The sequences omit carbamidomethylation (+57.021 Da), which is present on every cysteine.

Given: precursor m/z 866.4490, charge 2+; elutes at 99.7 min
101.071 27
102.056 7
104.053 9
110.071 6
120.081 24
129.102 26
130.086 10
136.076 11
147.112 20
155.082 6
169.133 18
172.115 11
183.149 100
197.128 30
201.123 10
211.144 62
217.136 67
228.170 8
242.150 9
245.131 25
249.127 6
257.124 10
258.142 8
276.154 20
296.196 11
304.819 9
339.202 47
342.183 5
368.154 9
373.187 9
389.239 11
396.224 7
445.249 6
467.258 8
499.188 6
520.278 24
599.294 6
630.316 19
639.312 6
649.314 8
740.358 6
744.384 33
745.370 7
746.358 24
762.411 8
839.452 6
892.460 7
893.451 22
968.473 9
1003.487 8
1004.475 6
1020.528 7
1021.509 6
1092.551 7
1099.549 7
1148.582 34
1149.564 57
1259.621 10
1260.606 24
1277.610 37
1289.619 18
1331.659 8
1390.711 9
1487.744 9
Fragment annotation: 101.071 [Imm-Q]; 102.056 [Imm-E]; 104.053 [Imm-M]; 129.102 [y1-H2O]; 130.086 [y1-NH3]; 147.112 [y1]; 183.149 [internal-LP-CO]; 211.144 [internal-LP]; 217.136 [a2]; 242.150 [internal-LQ]; 245.131 [b2]; 257.124 [internal-QGA]; 258.142 [y2-H2O]; 276.154 [y2]; 339.202 [internal-PLQ]; 342.183 [b3]; 389.239 [y3]; 396.224 [internal-PLQG]; 467.258 [internal-PLQGA]; 520.278 [y4]; 630.316 [y11-H2O++]; 639.312 [y11++]; 649.314 [y5]; 744.384 [y13++]; 745.370 [y6-NH3]; 762.411 [y6]; 839.452 [b8]; 893.451 [y7]; 1003.487 [y8-H2O]; 1004.475 [y8-NH3]; 1021.509 [y8]; 1092.551 [y9]; 1149.564 [y10]; 1259.621 [y11-H2O]; 1260.606 [y11-NH3]; 1277.610 [y11]; 1390.711 [y12]; 1487.744 [y13]
Best candidate: MLPLQGAQMLQ[Deamidated]MLEK
Estimated probability: 99%
Other candidates: none
Formula: C75H130N18O22S3
Precursor mass error: +3.8 ppm
Intensity explained: 72%
Source protein: Glycine N-acyltransferase (GLYAT, Q6IB77)
Organism: Homo sapiens
Observed mass: 1730.883 Da

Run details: The sample under study is from Homo sapiens. Conditions of this sample: material: liver tissue; method: LC-MS/MS, Q Exactive HF. Proteins were proteolysed with trypsin. Method used for fragmentation: HCD.